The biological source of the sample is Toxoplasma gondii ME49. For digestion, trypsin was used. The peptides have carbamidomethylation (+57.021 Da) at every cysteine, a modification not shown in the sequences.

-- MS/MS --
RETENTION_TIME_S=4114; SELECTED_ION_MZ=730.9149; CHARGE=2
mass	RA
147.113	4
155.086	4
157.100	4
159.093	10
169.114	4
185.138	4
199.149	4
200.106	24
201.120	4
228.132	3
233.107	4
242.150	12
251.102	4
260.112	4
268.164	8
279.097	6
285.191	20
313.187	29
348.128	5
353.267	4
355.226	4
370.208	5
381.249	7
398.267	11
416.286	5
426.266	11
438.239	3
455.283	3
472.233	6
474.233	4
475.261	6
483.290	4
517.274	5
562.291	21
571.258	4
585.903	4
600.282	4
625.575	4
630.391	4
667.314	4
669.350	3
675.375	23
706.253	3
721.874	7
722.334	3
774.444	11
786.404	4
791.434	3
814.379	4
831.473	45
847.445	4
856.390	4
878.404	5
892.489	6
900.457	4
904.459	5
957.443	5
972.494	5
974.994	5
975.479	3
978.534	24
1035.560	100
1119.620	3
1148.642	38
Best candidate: AGALLGFGVLSSNVR (confidence 99%)
PTMs: none
Molecular formula: C65H109N19O19
Monoisotopic mass: 1459.8147 Da
Matched intensity: 62%
From protein: Proteasome 26S regulatory subunit (TGME49_313410, S8ERE3)
Taxon: Toxoplasma gondii
Measured neutral mass: 1459.815 Da
Residues the ladder does not order: A1-A3, S12-R15
Assigned peaks: 475.261 is y4; 562.291 is y5; 675.375 is y6; 774.444 is y7; 831.473 is y8; 978.534 is y9; 1035.560 is y10; 1148.642 is y11; 200.106 is b3; 313.187 is b4; 426.266 is b5; 483.290 is b6; 285.191 is a4; 242.150 is int. GAL